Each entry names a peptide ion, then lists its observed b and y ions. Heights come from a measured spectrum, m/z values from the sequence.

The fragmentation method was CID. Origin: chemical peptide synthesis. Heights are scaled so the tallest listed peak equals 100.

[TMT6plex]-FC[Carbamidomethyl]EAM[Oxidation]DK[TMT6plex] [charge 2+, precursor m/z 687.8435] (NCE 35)
- 376.276 (100) "y1"
- 999.411 (76) "b6"
- 666.312 (46) "b3"
- 377.239 (31) "b1"
- 998.448 (17) "y6"
- 638.338 (14) "y3"
- 709.375 (14) "y4"
- 537.269 (10) "b2"
- 737.349 (8) "b4"
- 491.303 (7) "y2"
- 838.418 (7) "y5"
- 884.384 (3) "b5"

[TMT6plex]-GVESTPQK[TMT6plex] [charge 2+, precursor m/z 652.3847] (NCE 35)
- 601.387 (100) "y3"
- 602.335 (55) "b4"
- 515.303 (48) "b3"
- 703.382 (48) "b5"
- 376.276 (40) "y1"
- 789.467 (40) "y5"
- 918.509 (24) "y6"
- 386.260 (17) "b2"
- 702.435 (17) "y4"
- 287.192 (15) "b1"
- 928.494 (15) "b7"
- 504.334 (8) "y2"
- 1017.578 (8) "y7"
- 800.435 (3) "b6"
- 395.237 (2) "y5++"
- 459.758 (2) "y6++"

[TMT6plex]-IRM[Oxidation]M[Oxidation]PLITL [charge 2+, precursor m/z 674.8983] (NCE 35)
- 609.351 (100) "b8++"
- 558.827 (57) "b7++"
- 502.285 (29) "b6++"
- 459.318 (14) "y4"
- 890.479 (14) "b5"
- 1006.542 (14) "y8"

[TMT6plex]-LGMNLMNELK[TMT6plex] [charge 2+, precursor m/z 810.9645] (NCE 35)
- 376.276 (100) "y1"
- 1132.569 (82) "b8"
- 732.445 (78) "y4"
- 1278.675 (76) "y9"
- 758.443 (66) "b5"
- 1245.653 (54) "b9"
- 489.360 (51) "y2"
- 863.486 (50) "y5"
- 531.316 (47) "b3"
- 645.359 (44) "b4"
- 889.484 (41) "b6"
- 1090.613 (35) "y7"
- 618.402 (29) "y3"
- 343.254 (28) "b1"
- 976.570 (26) "y6"
- 1003.527 (22) "b7"
- 400.276 (18) "b2"
- 432.247 (12) "y5++"
- 1221.653 (10) "y8"
- 611.330 (6) "y8++"
- 639.841 (6) "y9++"
- 488.789 (4) "y6++"

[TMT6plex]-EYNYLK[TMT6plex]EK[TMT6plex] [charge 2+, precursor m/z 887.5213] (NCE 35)
- 708.419 (100) "y7++"
- 799.382 (64) "b4"
- 862.576 (55) "y3"
- 1398.767 (53) "b7"
- 1415.830 (46) "y7"
- 975.660 (44) "y4"
- 376.276 (41) "y1"
- 1138.724 (40) "y5"
- 699.887 (39) "b7++"
- 1252.767 (39) "y6"
- 505.318 (35) "y2"
- 1269.724 (35) "b6"
- 636.319 (32) "b3"
- 359.213 (21) "b1"
- 912.466 (17) "b5"
- 522.276 (16) "b2"
- 626.887 (13) "y6++"
- 569.865 (10) "y5++"
- 635.366 (9) "b6++"
- 488.334 (2) "y4++"

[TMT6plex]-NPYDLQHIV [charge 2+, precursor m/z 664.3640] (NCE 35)
- 549.282 (100) "b7++"
- 605.825 (88) "b8++"
- 960.499 (25) "b6"
- 719.356 (14) "b4"
- 609.372 (6) "y5"
- 368.229 (3) "y3"
- 832.440 (3) "b5"
- 1097.558 (3) "b7"
- 344.213 (2) "b1"
- 492.761 (2) "y8++"
- 604.329 (2) "b3"
- 984.515 (1) "y8"

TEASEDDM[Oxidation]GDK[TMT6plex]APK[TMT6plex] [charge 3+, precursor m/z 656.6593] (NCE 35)
- 473.328 (100) "y2"
- 748.263 (87) "b7"
- 869.440 (36) "y12++"
- 725.884 (25) "y9++"
- 833.922 (24) "y11++"
- 712.806 (19) "b11++"
- 544.366 (16) "y3"
- 451.315 (14) "y4++"
- 633.236 (14) "b6"
- 537.340 (13) "y6++"
- 790.406 (12) "y10++"
- 610.857 (11) "y7++"
- 668.371 (10) "y8++"
- 231.098 (5) "b2"
- 302.135 (5) "b3"
- 376.276 (3) "y1"
- 508.829 (3) "y5++"
- 518.209 (3) "b5"
- 1067.347 (2) "b10"
- 389.167 (1) "b4"
- 895.299 (1) "b8"

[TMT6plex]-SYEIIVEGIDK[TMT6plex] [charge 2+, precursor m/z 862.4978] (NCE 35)
- 835.476 (100) "b5"
- 609.308 (94) "b3"
- 722.392 (94) "b4"
- 661.408 (91) "y4"
- 376.276 (90) "y1"
- 1063.587 (75) "b7"
- 889.519 (70) "y6"
- 934.545 (63) "b6"
- 1002.603 (61) "y7"
- 1348.720 (58) "b10"
- 790.451 (56) "y5"
- 1115.687 (40) "y8"
- 491.303 (24) "y2"
- 1120.609 (22) "b8"
- 1233.693 (16) "b9"
- 1244.730 (14) "y9"
- 480.266 (13) "b2"
- 1407.793 (11) "y10"
- 604.387 (10) "y3"
- 317.202 (9) "b1"
- 704.400 (2) "y10++"

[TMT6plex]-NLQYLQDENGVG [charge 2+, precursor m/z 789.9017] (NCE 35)
- 989.562 (100) "b6"
- 585.356 (60) "b3"
- 748.419 (60) "b4"
- 861.503 (60) "b5"
- 718.300 (33) "y7"
- 831.384 (33) "y8"
- 590.242 (27) "y6"
- 994.448 (27) "y9"
- 1233.631 (27) "b8"
- 1104.589 (20) "b7"
- 457.297 (13) "b2"
- 1347.674 (13) "b9"
- 344.213 (7) "b1"
- 1404.696 (7) "b10"

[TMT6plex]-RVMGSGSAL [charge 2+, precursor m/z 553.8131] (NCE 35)
- 488.266 (100) "b8++"
- 452.747 (88) "b7++"
- 904.487 (16) "b7"
- 975.524 (14) "b8"
- 380.720 (11) "b5++"
- 409.231 (10) "b6++"
- 386.271 (9) "b1"
- 203.139 (7) "y2"
- 616.380 (7) "b3"
- 817.455 (7) "b6"
- 485.340 (5) "b2"
- 491.246 (5) "y6"
- 337.204 (3) "b4++"
- 434.225 (3) "y5"
- 673.402 (3) "b4"
- 760.434 (3) "b5"
- 622.286 (2) "y7"
- 721.355 (2) "y8"
- 347.193 (1) "y4"

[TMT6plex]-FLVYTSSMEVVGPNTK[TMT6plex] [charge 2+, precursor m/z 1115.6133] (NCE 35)
- 745.441 (100) "y5"
- 1485.786 (57) "b11"
- 844.509 (52) "y6"
- 1386.718 (46) "b10"
- 1287.649 (40) "b9"
- 589.391 (32) "b3"
- 688.419 (28) "y4"
- 1072.620 (25) "y8"
- 1641.836 (24) "y13"
- 490.323 (23) "b2"
- 943.577 (23) "y7"
- 752.454 (21) "b4"
- 1478.772 (20) "y12"
- 1377.724 (18) "y11"
- 853.502 (17) "b5"
- 1542.807 (15) "b12"
- 377.239 (13) "b1"
- 1290.693 (13) "y10"
- 1203.661 (12) "y9"
- 940.534 (9) "b6"
- 1027.566 (9) "b7"
- 376.276 (8) "y1"
- 1158.607 (8) "b8"
- 1740.904 (8) "y14"
- 477.323 (7) "y2"
- 689.366 (6) "y11++"
- 1854.951 (5) "b15"
- 1853.988 (3) "y15"
- 591.366 (2) "y3"
- 602.334 (1) "y9++"
- 1753.903 (1) "b14"

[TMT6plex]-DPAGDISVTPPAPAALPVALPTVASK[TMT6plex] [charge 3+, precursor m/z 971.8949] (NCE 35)
- 831.514 (100) "y6"
- 1211.756 (80) "y10"
- 1085.568 (67) "b9"
- 915.059 (52) "y17++"
- 606.382 (35) "y10++"
- 984.520 (32) "b8"
- 1702.921 (31) "b16"
- 944.598 (26) "y7"
- 1350.710 (16) "b12"
- 534.345 (11) "y3"
- 463.308 (10) "y2"
- 885.452 (10) "b7"
- 782.487 (9) "y14++"
- 1015.635 (9) "y8"
- 376.276 (8) "y1"
- 1182.620 (8) "b10"
- 798.419 (7) "b6"
- 633.413 (4) "y4"
- 1058.633 (4) "y20++"
- 1114.703 (4) "y9"
- 1589.837 (4) "b15"
- 472.803 (3) "y7++"
- 685.335 (3) "b5"
- 734.461 (3) "y5"
- 1285.244 (3) "y25++"
- 1324.840 (3) "y11"
- 345.197 (2) "b1"
- 416.260 (2) "y6++"
- 513.287 (2) "b3"
- 570.308 (2) "b4"
- 818.006 (2) "y15++"
- 866.532 (2) "y16++"
- 1115.175 (2) "y21++"
- 1395.877 (2) "y12"
- 508.321 (1) "y8++"
- 662.924 (1) "y11++"
- 1518.800 (1) "b14"
- 1563.967 (1) "y14"
- 1732.057 (1) "y16"

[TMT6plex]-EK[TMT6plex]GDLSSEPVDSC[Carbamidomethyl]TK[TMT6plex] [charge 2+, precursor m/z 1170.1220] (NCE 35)
- 724.386 (100) "y4"
- 1615.858 (91) "b11"
- 888.519 (71) "b4"
- 1035.534 (55) "y7"
- 1451.725 (52) "y11"
- 1304.710 (46) "b8"
- 991.019 (27) "y14++"
- 839.413 (14) "y5"
- 1500.831 (12) "b10"
- 1001.603 (10) "b5"
- 1338.641 (10) "y10"
- 1251.609 (9) "y9"
- 1088.635 (8) "b6"
- 1623.773 (8) "y13"
- 716.471 (7) "b2"
- 477.323 (6) "y2"
- 376.276 (5) "y1"
- 637.354 (5) "y3"
- 808.433 (5) "b11++"
- 773.492 (4) "b3"
- 1175.667 (3) "b7"
- 1566.752 (3) "y12"
- 1702.890 (3) "b12"
- 982.488 (2) "b14++"
- 1401.763 (2) "b9"
- 1981.031 (2) "y14"
- 652.859 (1) "b8++"
- 938.481 (1) "y6"
- 1862.921 (1) "b13"
- 1963.968 (1) "b14"